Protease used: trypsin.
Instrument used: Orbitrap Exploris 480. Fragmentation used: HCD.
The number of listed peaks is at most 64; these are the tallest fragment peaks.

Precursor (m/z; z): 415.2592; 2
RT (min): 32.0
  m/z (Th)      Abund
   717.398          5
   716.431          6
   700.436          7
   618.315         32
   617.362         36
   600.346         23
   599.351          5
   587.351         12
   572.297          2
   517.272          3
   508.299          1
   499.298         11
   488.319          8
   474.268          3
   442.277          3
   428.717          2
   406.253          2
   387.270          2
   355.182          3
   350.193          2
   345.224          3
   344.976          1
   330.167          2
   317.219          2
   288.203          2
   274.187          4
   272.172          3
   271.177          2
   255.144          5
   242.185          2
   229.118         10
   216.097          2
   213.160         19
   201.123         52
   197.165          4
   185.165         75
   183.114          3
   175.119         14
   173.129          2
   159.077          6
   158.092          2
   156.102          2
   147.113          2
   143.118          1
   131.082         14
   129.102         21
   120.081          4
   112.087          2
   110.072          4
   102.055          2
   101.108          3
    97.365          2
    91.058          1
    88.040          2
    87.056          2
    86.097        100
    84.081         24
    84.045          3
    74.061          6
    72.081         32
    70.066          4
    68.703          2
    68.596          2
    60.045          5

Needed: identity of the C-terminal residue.
Arginine, i.e. R.

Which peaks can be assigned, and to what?
175.12 is y1+, 288.20 is y2+, 387.27 is y3+, 488.32 is y4+, 617.36 is y5+, 716.43 is y6+, 213.16 is b2+, 158.09 is y1-NH3+, 271.18 is y2-NH3+, 599.35 is y5-H2O+, 185.17 is a2+, 406.25 is precursor-H2O++, 173.13 is int TV-CO, 183.11 is int TV-H2O, 201.12 is int TV, 72.08 is V immonium, 74.06 is T immonium, 84.05 is E-H2O immonium, 86.10 is L/I immonium, 102.06 is E immonium, 112.09 is R-NH3 immonium

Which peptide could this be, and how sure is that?
LVETVIR
Reliability: probable
Alternatives: none found
Likely also present: DITGGLPR, 2+, precursor 414.73. Ions: 229.12 is b2+, 272.17 is y2+, 330.17 is b3+, 442.28 is y4+, 499.30 is y5+, 600.35 is y6+